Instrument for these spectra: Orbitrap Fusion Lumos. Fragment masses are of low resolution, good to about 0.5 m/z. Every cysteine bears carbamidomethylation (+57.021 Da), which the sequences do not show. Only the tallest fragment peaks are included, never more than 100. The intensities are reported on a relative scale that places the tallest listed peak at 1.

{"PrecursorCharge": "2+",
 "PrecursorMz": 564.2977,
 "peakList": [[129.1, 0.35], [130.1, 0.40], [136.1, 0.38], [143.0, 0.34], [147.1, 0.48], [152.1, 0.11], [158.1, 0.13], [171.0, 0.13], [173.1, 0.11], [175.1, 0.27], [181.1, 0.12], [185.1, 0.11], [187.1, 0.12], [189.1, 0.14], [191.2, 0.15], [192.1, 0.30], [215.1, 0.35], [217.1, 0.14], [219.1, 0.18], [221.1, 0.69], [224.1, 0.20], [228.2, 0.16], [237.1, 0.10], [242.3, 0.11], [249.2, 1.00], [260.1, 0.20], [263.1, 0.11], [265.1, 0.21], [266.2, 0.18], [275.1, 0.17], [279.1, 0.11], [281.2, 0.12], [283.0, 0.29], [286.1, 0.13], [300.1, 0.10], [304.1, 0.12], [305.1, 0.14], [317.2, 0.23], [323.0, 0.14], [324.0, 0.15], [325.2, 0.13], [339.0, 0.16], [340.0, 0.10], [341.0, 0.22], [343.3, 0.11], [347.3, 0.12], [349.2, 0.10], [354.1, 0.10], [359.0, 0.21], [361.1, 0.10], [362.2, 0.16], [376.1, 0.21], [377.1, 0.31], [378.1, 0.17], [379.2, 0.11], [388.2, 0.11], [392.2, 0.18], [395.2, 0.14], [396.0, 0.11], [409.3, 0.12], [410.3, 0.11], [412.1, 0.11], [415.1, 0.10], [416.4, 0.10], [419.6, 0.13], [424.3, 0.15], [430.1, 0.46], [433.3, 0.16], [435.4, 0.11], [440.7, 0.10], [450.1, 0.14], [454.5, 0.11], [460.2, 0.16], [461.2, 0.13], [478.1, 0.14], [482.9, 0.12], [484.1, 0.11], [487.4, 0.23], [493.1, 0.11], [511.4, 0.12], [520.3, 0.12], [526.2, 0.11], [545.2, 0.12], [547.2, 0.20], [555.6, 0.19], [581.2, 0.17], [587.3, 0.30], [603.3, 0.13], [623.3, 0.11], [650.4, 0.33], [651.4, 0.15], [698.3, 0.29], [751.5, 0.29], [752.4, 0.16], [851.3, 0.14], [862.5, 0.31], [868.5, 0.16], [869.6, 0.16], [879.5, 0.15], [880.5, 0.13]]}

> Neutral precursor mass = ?
In daltons, 1126.581, from (m/z − 1.00728) × 2.

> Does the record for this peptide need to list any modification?
Yes, this peptide carries ammonia loss on the N-terminus.

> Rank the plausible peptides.
1. [Ammonia-loss]-QHQTYGLGIK - very strong

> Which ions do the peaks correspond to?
{"b2": 249.2, "a2": 221.1, "y1": 147.1, "y4": 430.1, "y1-NH3": 130.1, "imm(Y)": 136.1, "y1-H2O": 129.1, "y6": 650.4, "b3": 377.1, "y8-NH3": 862.5, "b6": 698.3, "y7": 751.5, "y3": 317.2, "y5": 487.4, "b3-H2O": 359.0, "y2": 260.1, "b8": 868.5, "b4-H2O": 460.2, "y7 iso1": 752.4, "y8": 879.5, "y6 iso1": 651.4, "b4": 478.1, "b8-NH3": 851.3, "a3": 349.2}

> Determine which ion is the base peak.
The peak at m/z 249.2 is the ion b2, which here means the first 2 residues (QH), charge 1+.

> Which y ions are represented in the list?
y1, y2, y3, y4, y5, y6, y7 and y8.